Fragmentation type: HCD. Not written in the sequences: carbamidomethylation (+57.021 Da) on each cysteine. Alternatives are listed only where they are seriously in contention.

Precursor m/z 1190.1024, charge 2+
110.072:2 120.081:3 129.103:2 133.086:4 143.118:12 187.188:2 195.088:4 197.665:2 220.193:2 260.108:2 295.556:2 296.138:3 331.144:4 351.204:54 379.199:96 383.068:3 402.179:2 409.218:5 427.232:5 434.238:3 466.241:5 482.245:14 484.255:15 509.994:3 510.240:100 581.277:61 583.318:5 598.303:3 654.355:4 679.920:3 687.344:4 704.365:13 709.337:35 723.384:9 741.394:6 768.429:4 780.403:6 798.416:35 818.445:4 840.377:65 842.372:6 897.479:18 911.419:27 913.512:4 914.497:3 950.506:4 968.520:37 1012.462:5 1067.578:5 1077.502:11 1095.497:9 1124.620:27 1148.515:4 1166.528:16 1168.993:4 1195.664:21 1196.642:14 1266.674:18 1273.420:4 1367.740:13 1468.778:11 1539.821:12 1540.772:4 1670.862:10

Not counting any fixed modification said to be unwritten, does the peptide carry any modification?
Yes, modified as follows: cyclisation to pyroglutamate on the N-terminus.

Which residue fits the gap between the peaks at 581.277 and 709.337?
Gap 128.060: glutamine (Q), residue mass 128.059.

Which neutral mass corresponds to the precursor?
The neutral mass is 2378.190 Da, from (m/z − 1.00728) × 2.

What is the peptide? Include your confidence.
[-17.0265]-QPGLMAQMATTAAGVAVGSAVGHTLG
Confidence: near certain, 99%

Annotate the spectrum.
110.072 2 immonium H
120.081 3 ?
129.103 2 ?
133.086 4 ?
143.118 12 ?
187.188 2 ?
195.088 4 int GH
197.665 2 ?
220.193 2 ?
260.108 2 int QM
295.556 2 ?
296.138 3 int GHT
331.144 4 int MAQ
351.204 54 a4
379.199 96 b4
383.068 3 ?
402.179 2 ?
409.218 5 y4-18
427.232 5 y4
434.238 3 ?
466.241 5 y5-18
482.245 14 a5
484.255 15 y5
509.994 3 ?
510.240 100 b5
581.277 61 b6
583.318 5 y6
598.303 3 int PGLMAQ
654.355 4 y7
679.920 3 ?
687.344 4 ?
704.365 13 ?
709.337 35 b7
723.384 9 y8-18
741.394 6 y8
768.429 4 ?
780.403 6 y9-18
798.416 35 y9
818.445 4 ?
840.377 65 b8
842.372 6 ?
897.479 18 y10
911.419 27 b9
913.512 4 ?
914.497 3 ?
950.506 4 y11-18
968.520 37 y11
1012.462 5 b10
1067.578 5 y12
1077.502 11 ?
1095.497 9 b11-18
1124.620 27 y13
1148.515 4 ?
1166.528 16 b12-18
1168.993 4 ?
1195.664 21 y14
1196.642 14 ?
1266.674 18 y15
1273.420 4 ?
1367.740 13 y16
1468.778 11 y17
1539.821 12 y18
1540.772 4 ?
1670.862 10 y19

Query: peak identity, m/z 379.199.
m/z 379.199 is due to b4, that is, the first 4 residues (QPGL), charge 1+.

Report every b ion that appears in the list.
b4, b5, b6, b7, b8, b9 and b10.

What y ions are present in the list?
y4, y5, y6, y7, y8, y9, y10, y11, y12, y13, y14, y15, y16, y17, y18 and y19.